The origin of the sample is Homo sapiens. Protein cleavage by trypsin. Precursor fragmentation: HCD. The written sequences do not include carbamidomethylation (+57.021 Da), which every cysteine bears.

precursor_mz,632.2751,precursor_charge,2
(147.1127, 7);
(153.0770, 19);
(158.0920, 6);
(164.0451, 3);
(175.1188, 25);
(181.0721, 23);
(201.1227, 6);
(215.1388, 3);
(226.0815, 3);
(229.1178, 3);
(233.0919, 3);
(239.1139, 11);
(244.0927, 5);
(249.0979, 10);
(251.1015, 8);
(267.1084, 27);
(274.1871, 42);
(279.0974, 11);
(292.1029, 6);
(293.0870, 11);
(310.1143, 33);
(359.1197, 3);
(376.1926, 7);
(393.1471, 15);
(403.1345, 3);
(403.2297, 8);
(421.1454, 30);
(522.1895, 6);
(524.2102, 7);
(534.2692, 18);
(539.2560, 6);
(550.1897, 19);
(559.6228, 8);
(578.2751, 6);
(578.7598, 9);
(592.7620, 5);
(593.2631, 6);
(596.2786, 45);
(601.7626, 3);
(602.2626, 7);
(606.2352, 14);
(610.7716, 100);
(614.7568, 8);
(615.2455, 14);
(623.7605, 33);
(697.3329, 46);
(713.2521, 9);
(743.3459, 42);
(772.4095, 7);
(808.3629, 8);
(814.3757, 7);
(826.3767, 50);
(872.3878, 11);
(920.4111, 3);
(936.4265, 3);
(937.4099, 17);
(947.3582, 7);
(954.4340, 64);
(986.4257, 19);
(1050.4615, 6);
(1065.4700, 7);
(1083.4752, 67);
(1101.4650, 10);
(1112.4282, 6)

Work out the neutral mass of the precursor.
Taking the proton mass 1.00728 off the m/z and then multiplying by 2 gives 1262.536 Da.

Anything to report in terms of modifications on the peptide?
Yes. To report: carbamylation on the N-terminus.

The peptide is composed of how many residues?
It contains 9 residues.

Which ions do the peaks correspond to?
[(175.1188, "y1"), (274.1871, "y2"), (403.2297, "y3"), (534.2692, "y4"), (697.3329, "y5"), (826.3767, "y6"), (954.4340, "y7"), (1083.4752, "y8"), (181.0721, "b1"), (310.1143, "b2"), (158.0920, "y1-17"), (808.3629, "y6-18"), (936.4265, "y7-18"), (937.4099, "y7-17"), (1065.4700, "y8-18"), (292.1029, "b2-18"), (421.1454, "b3-17"), (550.1897, "b4-17"), (713.2521, "b5-17"), (153.0770, "a1"), (623.7605, "precursor-17^2+"), (201.1227, "int(EV-28)"), (229.1178, "int(EV)")]

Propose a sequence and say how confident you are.
[Carbamyl]-HEQEYMEVR (99%)

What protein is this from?
Transmembrane emp24 domain-containing protein 2 (TMED2, Q15363), residues 146 to 154.

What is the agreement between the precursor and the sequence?
The calculated value is m/z 632.2748, and the resulting error is +0.5 ppm.

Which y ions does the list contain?
y1, y2, y3, y4, y5, y6, y7 and y8.